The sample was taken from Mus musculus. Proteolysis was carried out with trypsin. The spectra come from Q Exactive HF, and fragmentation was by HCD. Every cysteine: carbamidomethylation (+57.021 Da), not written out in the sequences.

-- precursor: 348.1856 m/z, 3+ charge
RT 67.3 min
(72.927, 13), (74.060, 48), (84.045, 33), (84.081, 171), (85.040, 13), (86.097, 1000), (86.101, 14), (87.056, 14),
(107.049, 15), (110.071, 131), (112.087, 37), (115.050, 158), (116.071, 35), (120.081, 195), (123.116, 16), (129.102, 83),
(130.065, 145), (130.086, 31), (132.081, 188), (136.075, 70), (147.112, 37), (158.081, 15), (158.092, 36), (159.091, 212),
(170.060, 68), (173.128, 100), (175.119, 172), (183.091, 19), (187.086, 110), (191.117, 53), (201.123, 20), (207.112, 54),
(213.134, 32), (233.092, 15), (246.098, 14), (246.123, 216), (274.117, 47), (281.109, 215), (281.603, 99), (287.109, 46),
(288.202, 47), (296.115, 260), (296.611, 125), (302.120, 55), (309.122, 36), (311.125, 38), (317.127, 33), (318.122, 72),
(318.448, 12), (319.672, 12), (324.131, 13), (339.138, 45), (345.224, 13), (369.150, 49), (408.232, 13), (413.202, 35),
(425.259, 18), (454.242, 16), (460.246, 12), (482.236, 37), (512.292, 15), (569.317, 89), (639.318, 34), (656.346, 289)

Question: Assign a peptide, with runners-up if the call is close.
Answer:
1) ISWSGSHLR (confidence 99%)

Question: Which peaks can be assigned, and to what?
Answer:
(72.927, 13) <unknown>, (74.060, 48) <unknown>, (84.045, 33) <unknown>, (84.081, 171) <unknown>, (85.040, 13) <unknown>, (86.097, 1000) <Imm-L/I>, (86.101, 14) <unknown>, (87.056, 14) <unknown>,
(107.049, 15) <unknown>, (110.071, 131) <Imm-H>, (112.087, 37) <Imm-R-NH3>, (115.050, 158) <unknown>, (116.071, 35) <unknown>, (120.081, 195) <unknown>, (123.116, 16) <unknown>, (129.102, 83) <unknown>,
(130.065, 145) <unknown>, (130.086, 31) <unknown>, (132.081, 188) <unknown>, (136.075, 70) <unknown>, (147.112, 37) <unknown>, (158.081, 15) <unknown>, (158.092, 36) <y1-NH3>, (159.091, 212) <Imm-W>,
(170.060, 68) <unknown>, (173.128, 100) <a2>, (175.119, 172) <y1>, (183.091, 19) <unknown>, (187.086, 110) <unknown>, (191.117, 53) <unknown>, (201.123, 20) <b2>, (207.112, 54) <unknown>,
(213.134, 32) <y3^2>, (233.092, 15) <unknown>, (246.098, 14) <unknown>, (246.123, 216) <int. SW-CO>, (274.117, 47) <int. SW>, (281.109, 215) <unknown>, (281.603, 99) <unknown>, (287.109, 46) <unknown>,
(288.202, 47) <y2>, (296.115, 260) <unknown>, (296.611, 125) <unknown>, (302.120, 55) <unknown>, (309.122, 36) <unknown>, (311.125, 38) <unknown>, (317.127, 33) <unknown>, (318.122, 72) <unknown>,
(318.448, 12) <unknown>, (319.672, 12) <y6-H2O^2>, (324.131, 13) <unknown>, (339.138, 45) <unknown>, (345.224, 13) <unknown>, (369.150, 49) <int. SGSH>, (408.232, 13) <y3-NH3>, (413.202, 35) <y7-NH3^2>,
(425.259, 18) <y3>, (454.242, 16) <unknown>, (460.246, 12) <unknown>, (482.236, 37) <unknown>, (512.292, 15) <y4>, (569.317, 89) <y5>, (639.318, 34) <y6-NH3>, (656.346, 289) <y6>